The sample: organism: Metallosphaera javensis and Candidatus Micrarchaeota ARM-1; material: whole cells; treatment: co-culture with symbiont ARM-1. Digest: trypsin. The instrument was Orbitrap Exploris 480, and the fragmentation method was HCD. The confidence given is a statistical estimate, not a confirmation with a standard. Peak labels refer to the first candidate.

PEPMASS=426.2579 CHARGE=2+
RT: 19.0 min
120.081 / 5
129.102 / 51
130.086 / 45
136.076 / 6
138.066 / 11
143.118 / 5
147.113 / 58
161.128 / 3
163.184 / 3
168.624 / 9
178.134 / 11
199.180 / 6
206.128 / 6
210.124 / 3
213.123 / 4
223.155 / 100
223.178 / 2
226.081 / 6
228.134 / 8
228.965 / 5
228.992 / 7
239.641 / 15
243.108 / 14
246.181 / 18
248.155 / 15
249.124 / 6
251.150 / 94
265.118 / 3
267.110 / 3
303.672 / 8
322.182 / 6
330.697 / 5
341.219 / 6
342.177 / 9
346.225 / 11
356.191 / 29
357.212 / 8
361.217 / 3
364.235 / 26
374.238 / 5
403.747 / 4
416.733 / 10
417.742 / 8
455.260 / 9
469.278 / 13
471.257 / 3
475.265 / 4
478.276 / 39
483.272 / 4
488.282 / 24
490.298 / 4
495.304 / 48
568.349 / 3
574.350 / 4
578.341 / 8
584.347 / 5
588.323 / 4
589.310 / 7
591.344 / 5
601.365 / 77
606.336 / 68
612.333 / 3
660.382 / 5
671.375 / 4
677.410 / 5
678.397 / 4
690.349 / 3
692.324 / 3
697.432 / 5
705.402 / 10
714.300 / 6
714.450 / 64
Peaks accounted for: [(147.113, "y1"), (246.181, "y2"), (374.238, "y3"), (488.282, "y4"), (601.365, "y5"), (714.450, "y6"), (251.150, "b2"), (364.235, "b3"), (478.276, "b4"), (239.641, "b4 2+"), (606.336, "b5"), (303.672, "b5 2+"), (705.402, "b6"), (129.102, "y1-H2O"), (130.086, "y1-NH3"), (357.212, "y3-NH3"), (471.257, "y4-NH3"), (346.225, "b3-H2O"), (588.323, "b5-H2O"), (589.310, "b5-NH3"), (223.155, "a2"), (578.341, "a5"), (677.410, "a6"), (417.742, "parent-NH3 2+"), (228.134, "internal IN"), (243.108, "internal NQ"), (341.219, "internal LIN"), (342.177, "internal NQV"), (356.191, "internal INQ"), (455.260, "internal INQV"), (469.278, "internal LINQ")]
First choice: HLINQVK 0.99
Mods: none; Calculated mass: 850.5025 Da; Mass error: -1.5 ppm; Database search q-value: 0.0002